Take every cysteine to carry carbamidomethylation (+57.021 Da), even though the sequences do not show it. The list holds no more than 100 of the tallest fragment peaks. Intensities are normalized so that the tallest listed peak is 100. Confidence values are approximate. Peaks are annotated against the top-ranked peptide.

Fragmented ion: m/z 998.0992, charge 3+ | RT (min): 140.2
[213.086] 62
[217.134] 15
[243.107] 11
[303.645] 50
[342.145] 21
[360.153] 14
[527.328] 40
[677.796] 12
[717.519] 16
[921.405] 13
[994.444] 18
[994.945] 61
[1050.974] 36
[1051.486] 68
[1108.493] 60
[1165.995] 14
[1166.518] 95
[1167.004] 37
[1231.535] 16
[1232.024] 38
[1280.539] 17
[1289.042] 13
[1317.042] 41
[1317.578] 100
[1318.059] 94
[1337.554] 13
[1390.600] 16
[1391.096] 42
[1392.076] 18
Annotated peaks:
mz,ion
677.796,y12++
994.444,y17++
1050.974,y18++ +I
1108.493,y19++ +D
1165.995,y20++ +D
1231.535,y21++ +M
1390.600,y24++ +FGN
213.086,b2 +DP
360.153,b3 +F
921.405,y7-NH3
1280.539,y11-NH3
1337.554,y12-NH3
342.145,b3-H2O
1391.096,y24++ isotope
What it could be:
#1 DPFGNMDDIFNQLMGNMGGYNSENRR (prob. 0.90)
Modifications: none
Calculated mass: 2991.2698 Da
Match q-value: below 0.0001
Protein's organism: Streptococcus mutans
Observed mass: 2991.276 Da

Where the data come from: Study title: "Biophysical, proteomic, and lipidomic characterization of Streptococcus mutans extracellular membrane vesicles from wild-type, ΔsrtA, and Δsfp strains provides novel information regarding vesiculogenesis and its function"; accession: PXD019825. The sample originates from Streptococcus mutans serotype C. Sample details: material: cytoplasmic membrane; medium: Terleckyj defined medium; genotype: sfp deletion. Protein cleavage by trypsin. Run on Q Exactive HF.